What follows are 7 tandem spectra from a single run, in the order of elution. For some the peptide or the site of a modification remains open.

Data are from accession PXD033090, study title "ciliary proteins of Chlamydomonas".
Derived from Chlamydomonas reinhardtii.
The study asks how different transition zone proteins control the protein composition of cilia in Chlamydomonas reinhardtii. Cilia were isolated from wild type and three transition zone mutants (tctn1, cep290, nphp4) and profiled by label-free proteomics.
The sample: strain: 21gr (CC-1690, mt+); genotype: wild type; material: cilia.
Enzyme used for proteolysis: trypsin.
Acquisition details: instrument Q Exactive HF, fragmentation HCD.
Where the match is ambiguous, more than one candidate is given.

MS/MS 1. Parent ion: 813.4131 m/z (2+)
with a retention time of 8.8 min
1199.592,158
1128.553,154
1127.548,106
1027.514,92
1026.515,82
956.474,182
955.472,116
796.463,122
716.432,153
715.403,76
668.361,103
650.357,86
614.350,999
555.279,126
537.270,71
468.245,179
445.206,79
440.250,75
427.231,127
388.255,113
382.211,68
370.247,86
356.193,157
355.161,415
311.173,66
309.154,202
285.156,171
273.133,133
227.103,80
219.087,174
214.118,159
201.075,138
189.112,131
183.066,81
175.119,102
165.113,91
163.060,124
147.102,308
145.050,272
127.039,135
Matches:
1) AAAAAAATAGGGAATASAHR as its M+1 isotope - 90%
Theoretical neutral mass: 1623.8077 Da
From protein: Uncharacterized protein (CHLRE_01g046324v5, A0A2K3E7R8)
Protein's organism: Chlamydomonas reinhardtii
Fragment ions:
175.12,y1 +R
955.47,y11
1026.52,y12 +A
1127.55,y13 +T
214.12,b3 +AAA
285.16,b4 +A
356.19,b5 +A
427.23,b6 +A
555.28,y13-H2O^2+
956.47,y11 iso1
1027.51,y12 iso1
1128.55,y13 iso1

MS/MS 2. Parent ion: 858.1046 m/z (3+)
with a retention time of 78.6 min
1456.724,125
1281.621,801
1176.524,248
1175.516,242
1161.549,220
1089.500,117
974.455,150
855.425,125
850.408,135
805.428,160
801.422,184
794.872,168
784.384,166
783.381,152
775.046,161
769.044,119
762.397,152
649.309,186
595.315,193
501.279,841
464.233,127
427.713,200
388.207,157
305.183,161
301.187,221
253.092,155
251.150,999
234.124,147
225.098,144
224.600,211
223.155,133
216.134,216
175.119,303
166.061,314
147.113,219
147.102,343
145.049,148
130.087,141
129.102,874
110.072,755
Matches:
1) LHHDLEEQIHTNTQLLTENSAK as its M+1 isotope - 90%
Theoretical neutral mass: 2570.2725 Da
From protein: Cilia- and flagella-associated protein 58 (CFAP58, A8HUA1)
Protein's organism: Chlamydomonas reinhardtii
Fragment ions:
147.11,y1 +K
305.18,y3 +SA
649.31,y6 +TEN
762.40,y7 +L
1456.72,y13
251.15,b2 +LH
388.21,b3 +H
129.10,y1-H2O
130.09,y1-NH3
223.16,a2
110.07,imm H

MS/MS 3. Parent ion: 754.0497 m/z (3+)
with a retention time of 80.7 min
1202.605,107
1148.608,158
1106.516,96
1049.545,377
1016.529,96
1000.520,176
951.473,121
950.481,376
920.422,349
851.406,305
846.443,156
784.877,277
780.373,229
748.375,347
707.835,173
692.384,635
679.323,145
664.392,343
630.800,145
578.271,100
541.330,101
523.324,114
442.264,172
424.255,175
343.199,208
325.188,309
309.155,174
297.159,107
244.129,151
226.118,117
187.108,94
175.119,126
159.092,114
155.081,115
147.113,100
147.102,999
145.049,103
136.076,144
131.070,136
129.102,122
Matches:
1) RPGGGAPVPGPGPGSVGN[+0.9840]GLGAGSMR - 90%
Theoretical neutral mass: 2259.1178 Da
Error: +4.2 ppm
From protein: Flagellar associated protein (CHLRE_12g518050v5, A0A2K3D3W4)
Protein's organism: Chlamydomonas reinhardtii
Fragment ions:
175.12,y1 +R
578.27,y6
748.38,y8 +GL
920.42,y10 +GN[+0.9840]
1106.52,y12 +SV
630.80,y14^2+ +PG
707.84,y16^2+ +PG
784.88,y18^2+ +PG
297.16,b7^2+
692.38,b8 +V
846.44,b10 +PG
1000.52,b12 +PG
226.12,int(GAP)
244.13,int(GSV)
309.16,int(PGPG)
325.19,int(GAPV)

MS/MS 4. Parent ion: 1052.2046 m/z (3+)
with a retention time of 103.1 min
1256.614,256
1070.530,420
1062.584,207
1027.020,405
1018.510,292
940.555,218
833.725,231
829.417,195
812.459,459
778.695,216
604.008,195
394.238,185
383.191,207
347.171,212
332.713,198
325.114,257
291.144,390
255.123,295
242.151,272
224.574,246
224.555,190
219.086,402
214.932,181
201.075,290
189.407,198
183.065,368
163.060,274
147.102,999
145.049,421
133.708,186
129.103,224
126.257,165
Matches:
1) LQGSEQTGVLSPGGAIAGNSDASDKPSTPALAR as its M+2 isotope - 60%
2) none of these - 40%
Fragment ions:
812.46,y8
940.56,y9 +K
829.42,y17^2+
1027.02,y22^2+
1070.53,y23^2+ +S
242.15,b2 +LQ
1018.51,y22-NH3^2+
383.19,int(PSTP)

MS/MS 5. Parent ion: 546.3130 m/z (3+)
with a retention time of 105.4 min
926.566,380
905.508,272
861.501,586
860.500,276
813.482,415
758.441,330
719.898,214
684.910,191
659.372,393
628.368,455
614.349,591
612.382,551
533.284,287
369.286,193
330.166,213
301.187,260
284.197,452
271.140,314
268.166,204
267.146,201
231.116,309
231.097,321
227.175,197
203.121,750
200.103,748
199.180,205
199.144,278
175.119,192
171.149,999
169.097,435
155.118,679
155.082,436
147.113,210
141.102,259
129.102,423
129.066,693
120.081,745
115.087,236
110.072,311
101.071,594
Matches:
1) VVPAVQHFVASSLGPK as its M+1 isotope - 90%
Theoretical neutral mass: 1634.9144 Da
From protein: AAA+ ATPase domain-containing protein (CHLRE_02g107050v5, A0A2K3E2P7)
Protein's organism: Chlamydomonas reinhardtii
Fragment ions:
147.11,y1 +K
301.19,y3 +GP
659.37,y7
758.44,y8 +V
905.51,y9 +F
199.14,b2 +VV
129.10,y1-H2O
171.15,a2
268.17,int(VPA)
533.28,int(PAVQH)
101.07,imm Q
110.07,imm H
120.08,imm F

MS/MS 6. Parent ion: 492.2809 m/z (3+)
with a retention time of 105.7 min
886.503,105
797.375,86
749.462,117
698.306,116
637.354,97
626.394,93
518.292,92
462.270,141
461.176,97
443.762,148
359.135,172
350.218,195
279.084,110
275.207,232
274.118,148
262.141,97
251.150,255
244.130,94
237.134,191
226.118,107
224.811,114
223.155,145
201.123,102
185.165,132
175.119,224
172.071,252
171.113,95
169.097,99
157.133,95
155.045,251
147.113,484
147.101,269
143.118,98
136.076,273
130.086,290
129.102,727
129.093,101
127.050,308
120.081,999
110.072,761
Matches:
1) GNFGIVHLVFDKK as its M+1 isotope - 90%
Theoretical neutral mass: 1472.8140 Da
From protein: Calcium-dependent protein kinase (CHLRE_19g750597v5, A0A2K3CND8)
Protein's organism: Chlamydomonas reinhardtii
Fragment ions:
147.11,y1 +K
275.21,y2 +K
749.46,y6
886.50,y7 +H
443.76,y7^2+
172.07,b2 +GN
129.10,y1-H2O
130.09,y1-NH3
155.05,b2-NH3
359.14,b4-NH3
143.12,int(GI-CO)
171.11,int(GI)
223.16,int(HL-CO)
237.13,int(VH)
244.13,int(DK)
251.15,int(HL)
350.22,int(IVH)
110.07,imm H
120.08,imm F

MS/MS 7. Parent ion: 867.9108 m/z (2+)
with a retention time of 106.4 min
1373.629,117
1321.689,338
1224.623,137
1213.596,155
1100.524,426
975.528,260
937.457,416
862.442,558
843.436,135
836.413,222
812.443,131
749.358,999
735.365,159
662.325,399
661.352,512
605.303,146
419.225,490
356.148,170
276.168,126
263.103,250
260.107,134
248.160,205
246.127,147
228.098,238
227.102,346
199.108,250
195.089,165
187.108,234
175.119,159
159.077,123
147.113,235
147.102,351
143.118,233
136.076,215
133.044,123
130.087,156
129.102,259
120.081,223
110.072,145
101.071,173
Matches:
1) FDVC[+57.0215]LYTTTAASETR - 90%
Theoretical neutral mass: 1733.7931 Da
Error: +8.1 ppm
From protein: Hydroxyproline-rich cell wall protein (CHLRE_16g693600v5, A0A2K3CSD7)
Protein's organism: Chlamydomonas reinhardtii
Peptide ends: one end was not made by the enzyme
Fragment ions:
175.12,y1 +R
276.17,y2 +T
735.37,y7
836.41,y8 +T
937.46,y9 +T
1100.52,y10 +Y
1373.63,y12 +C[+57.0215]L
263.10,b2 +FD
120.08,imm F
133.04,imm C(cam)
136.08,imm Y